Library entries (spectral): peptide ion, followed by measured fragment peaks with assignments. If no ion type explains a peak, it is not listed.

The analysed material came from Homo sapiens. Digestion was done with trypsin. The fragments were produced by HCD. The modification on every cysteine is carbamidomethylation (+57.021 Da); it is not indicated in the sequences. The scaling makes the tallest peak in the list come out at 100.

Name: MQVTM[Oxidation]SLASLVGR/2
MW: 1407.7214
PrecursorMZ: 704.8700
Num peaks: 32
158.092 3 y1-NH3
173.129 4 int(VT-CO)
175.119 12 y1
183.114 2 int(VT-H2O)
185.165 5 int(LV-CO)
201.124 6 int(VT)
213.160 2 int(LV)
215.114 3 y2-NH3
231.081 2 int(TM[Oxidation]-H2O)
232.141 22 y2
243.080 29 b2-NH3
249.091 5 int(TM[Oxidation])
260.106 100 b2
314.185 2 y3-NH3
331.208 12 y3
342.149 2 b3-NH3
348.158 2 int(VTM[Oxidation])
359.175 17 b3
444.294 9 y4
531.326 27 y5
602.363 43 y6
630.341 3 y12-H2O++
715.448 18 y7
802.480 37 y8
885.517 22 y9-CH4SO
949.513 11 y9
986.564 67 y10-CH4SO
1033.537 2 y10-NH3
1050.564 27 y10
1085.633 44 y11-CH4SO
1149.633 14 y11
1150.629 14 y11 isotope
Match confidence: near certain

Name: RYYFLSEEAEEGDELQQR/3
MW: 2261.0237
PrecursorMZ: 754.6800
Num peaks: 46
120.081 5 immonium F
136.076 10 immonium Y
173.092 6 int(EA-CO)
175.119 21 y1
199.072 5 int(SE-H2O)
201.087 16 int(EA)
215.139 12 int(EL-CO)
217.082 11 int(SE)
241.082 10 int(EE-H2O)
243.133 14 int(EL)
245.077 5 int(DE)
259.092 15 int(EE)
286.151 6 y2-NH3
302.099 7 int(EGD)
303.177 23 y2
330.130 8 int(EEA)
346.126 10 int(SEE)
406.708 7 b6-H2O++
414.210 7 y3-NH3
431.236 42 y3
483.235 10 b3
544.321 33 y4
544.755 8 b8++
630.304 22 b4
655.352 6 y5-H2O
673.363 35 y5
715.393 13 a5
743.388 59 b5
788.389 24 y6
812.410 12 b6-H2O
828.382 5 y7-NH3
830.418 24 b6
845.411 100 y7
931.468 7 a7
956.443 10 y8-H2O
957.434 7 y8-NH3
959.462 47 b7
974.456 54 y8
1085.485 7 y9-H2O
1088.505 51 b8
1103.495 26 y9
1131.543 6 a9
1159.543 31 b9
1174.543 18 y10
1288.585 23 b10
1417.629 5 b11
Match confidence: very likely

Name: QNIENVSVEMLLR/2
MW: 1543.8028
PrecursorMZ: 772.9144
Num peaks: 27
175.120 12 y1
225.100 17 b2-H2O
226.084 13 b2-NH3
243.111 28 b2
243.134 4 int(IE)
288.204 4 y2
338.185 5 b3-H2O
339.168 19 b3-NH3
356.196 12 b3
401.288 4 y3
467.229 9 b4-H2O
468.213 8 b4-NH3
532.331 12 y4
582.259 8 b5-NH3
661.375 20 y5
680.341 3 b6-H2O
681.323 16 b6-NH3
760.449 15 y6
763.908 60 p-H2O++
847.477 100 y7
946.544 25 y8
1043.570 4 y9-NH3
1060.585 39 y9
1171.615 3 y10-H2O
1172.619 3 y10-H2O isotope
1189.630 59 y10
1302.719 27 y11
Match confidence: near certain